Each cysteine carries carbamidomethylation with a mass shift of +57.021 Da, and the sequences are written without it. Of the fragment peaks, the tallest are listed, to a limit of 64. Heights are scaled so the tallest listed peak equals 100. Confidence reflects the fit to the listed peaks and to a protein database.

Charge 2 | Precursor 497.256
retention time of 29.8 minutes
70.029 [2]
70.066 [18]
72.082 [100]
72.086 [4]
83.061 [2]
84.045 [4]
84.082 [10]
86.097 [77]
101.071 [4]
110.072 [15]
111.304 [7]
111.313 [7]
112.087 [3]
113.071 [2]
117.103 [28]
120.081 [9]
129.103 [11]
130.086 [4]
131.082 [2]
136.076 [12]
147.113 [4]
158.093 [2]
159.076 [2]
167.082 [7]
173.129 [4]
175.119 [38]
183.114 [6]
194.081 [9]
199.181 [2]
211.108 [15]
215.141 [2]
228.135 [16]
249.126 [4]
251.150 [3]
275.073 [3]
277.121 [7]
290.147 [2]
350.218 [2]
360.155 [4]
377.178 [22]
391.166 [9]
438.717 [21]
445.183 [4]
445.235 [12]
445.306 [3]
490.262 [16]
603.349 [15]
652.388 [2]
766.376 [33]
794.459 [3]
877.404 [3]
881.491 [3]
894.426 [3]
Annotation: 175.12 is y1 +R, 290.15 is y2 +D, 377.18 is y3 +S, 490.26 is y4 +L, 603.35 is y5 +L, 766.38 is y6 +M[Dioxidation], 228.14 is b2 +VQ, 391.17 is b3 +M[Dioxidation], 158.09 is y1-NH3, 360.16 is y3-NH3, 877.40 is y7-NH3, 438.72 is y7-H2O++, 211.11 is b2-NH3, 249.13 is M[Dioxidation]L-CO internal, 277.12 is M[Dioxidation]L internal, 72.08 is imm. V, 84.05 is imm. Q-NH3, 86.10 is imm. L/I, 101.07 is imm. Q, 112.09 is imm. R-NH3
Candidates:
- VQM[Dioxidation]LLSDR	good, 90%
Formula: C40H72N12O15S | Monoisotopic mass: 992.4961 Da | Intensity explained: 66% | Source protein: Pre-mRNA-processing-splicing factor 8 (PRPF8, Q6P2Q9) | Measured neutral mass: 992.497 Da | Residues the ladder does not order: V1-Q2

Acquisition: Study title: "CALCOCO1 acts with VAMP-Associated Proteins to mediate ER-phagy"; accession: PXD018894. Species of origin: Homo sapiens. Sample details: strain: Flp-In T-REx HEK293; material: cell lysate; genotype: stable expression of EGFP-CALCOCO1; treatment: bait: EGFP-CALCOCO1; extract: GFP immunoprecipitate. Digested with trypsin. Mass spectrometer Q Exactive, fragmentation HCD.